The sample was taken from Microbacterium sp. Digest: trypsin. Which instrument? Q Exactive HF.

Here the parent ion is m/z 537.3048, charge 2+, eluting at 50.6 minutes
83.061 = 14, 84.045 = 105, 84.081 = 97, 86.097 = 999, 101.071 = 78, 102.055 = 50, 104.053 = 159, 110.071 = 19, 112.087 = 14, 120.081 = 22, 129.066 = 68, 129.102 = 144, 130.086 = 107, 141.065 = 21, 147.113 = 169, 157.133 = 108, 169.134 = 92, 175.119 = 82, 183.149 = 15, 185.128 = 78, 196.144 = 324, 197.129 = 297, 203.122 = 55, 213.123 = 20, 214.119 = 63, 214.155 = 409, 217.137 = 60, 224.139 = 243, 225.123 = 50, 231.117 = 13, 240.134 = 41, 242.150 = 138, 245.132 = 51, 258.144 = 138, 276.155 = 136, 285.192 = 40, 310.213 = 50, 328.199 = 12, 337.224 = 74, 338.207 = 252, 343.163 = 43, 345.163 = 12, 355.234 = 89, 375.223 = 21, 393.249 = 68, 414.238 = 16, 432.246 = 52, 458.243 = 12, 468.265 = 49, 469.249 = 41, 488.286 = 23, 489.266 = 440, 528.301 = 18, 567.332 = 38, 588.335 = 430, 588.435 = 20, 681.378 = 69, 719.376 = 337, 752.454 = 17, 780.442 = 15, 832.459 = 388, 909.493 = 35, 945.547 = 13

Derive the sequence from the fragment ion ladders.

The 2+ precursor at m/z 537.3048 corresponds to a neutral mass of 1072.595 Da.

Stepping through the y ions from the C-terminus, beginning from water plus a proton (19.018):
y1 147.113: +128.095 = K
y2 276.155: +129.042 = E
y3 375.223: +99.068 = V
y4 432.246: +57.023 = G
y5 489.266: +57.020 = G
y6 588.335: +99.069 = V
y7 719.376: +131.041 = M
y8 832.459: +113.083 = L/I
y9 945.547: +113.088 = L/I
From the final y ion to the whole peptide (MH+): 128.06 = Q

The b series is read from the N-terminus and starts from a proton (1.007):
b2 242.150: +241.143 = a gap that may be L/I + Q (this step gives no order)
b3 355.234: +113.084 = L/I

The assignment is QLLMVGGVEK, and calculation gives its mass as 1072.595 Da. The ladders do not distinguish L from I.

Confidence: 0.99
Fragment assignments: y(1) 147.113 | y(2) 276.155 | y(3) 375.223 | y(4) 432.246 | y(5) 489.266 | y(6) 588.335 | y(7) 719.376 | y(8) 832.459 | y(9) 945.547 | b(2) 242.150 | b(3) 355.234 | y(1)-H2O 129.102 | y(1)-NH3 130.086 | y(2)-H2O 258.144 | y(4)-H2O 414.238 | b(2)-H2O 224.139 | b(2)-NH3 225.123 | b(3)-H2O 337.224 | b(3)-NH3 338.207 | b(4)-H2O 468.265 | b(4)-NH3 469.249 | b(5)-H2O 567.332 | b(7)-H2O 681.378 | b(8)-H2O 780.442 | b(9)-H2O 909.493 | a(1) 101.071 | a(2) 214.155 | parent-H2O^2 528.301 | internal MV-CO 203.122 | internal VGG 214.119 | internal LM-CO 217.137 | internal MV 231.117 | internal LM 245.132 | internal GGVE 343.163 | E-H2O immonium 84.045 | K-NH3 immonium 84.081 | L/I immonium 86.097 | E immonium 102.055 | M immonium 104.053